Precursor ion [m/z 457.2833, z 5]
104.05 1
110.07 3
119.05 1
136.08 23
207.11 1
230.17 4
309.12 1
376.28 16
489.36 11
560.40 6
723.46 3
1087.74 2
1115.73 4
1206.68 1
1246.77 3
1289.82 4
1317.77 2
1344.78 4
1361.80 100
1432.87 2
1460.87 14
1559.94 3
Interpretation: (tmt)-RK(tmt)TVTAMDVVYALK(tmt), very strong
PTMs: a TMT 6/10/11-plex tag on the N-terminus, a TMT 6/10/11-plex tag on K2 and a TMT 6/10/11-plex tag on K14; Elemental formula: C95[13C]12H183N22[15N]3O26S; Precursor mass error: +0.0 ppm; Explained intensity: 94%; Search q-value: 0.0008; Protein match: Histone H4 (H4C1, P62805); Position in protein: 79-92; Organism: Homo sapiens
Fragment annotation:
104.05 imm M
136.08 imm Y
230.17 intact tag
376.28 y1
489.36 y2
560.40 y3
723.46 y4
1087.74 a6
1115.73 b6
1246.77 b7
1344.78 b8-NH3
1361.80 b8
1432.87 a9
1460.87 b9
1559.94 b10

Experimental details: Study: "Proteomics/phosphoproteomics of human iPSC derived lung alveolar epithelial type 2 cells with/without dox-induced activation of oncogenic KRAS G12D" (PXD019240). Organism of origin: Homo sapiens. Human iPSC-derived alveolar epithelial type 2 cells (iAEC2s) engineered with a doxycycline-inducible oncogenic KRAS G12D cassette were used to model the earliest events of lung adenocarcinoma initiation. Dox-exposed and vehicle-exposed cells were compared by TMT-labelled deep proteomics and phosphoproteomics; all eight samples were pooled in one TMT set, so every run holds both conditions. The digestion used trypsin. Note that the instrument was Q Exactive HF-X. The peak lists were processed by MaxQuant, which moves fragments of known charge to their 1+ m/z.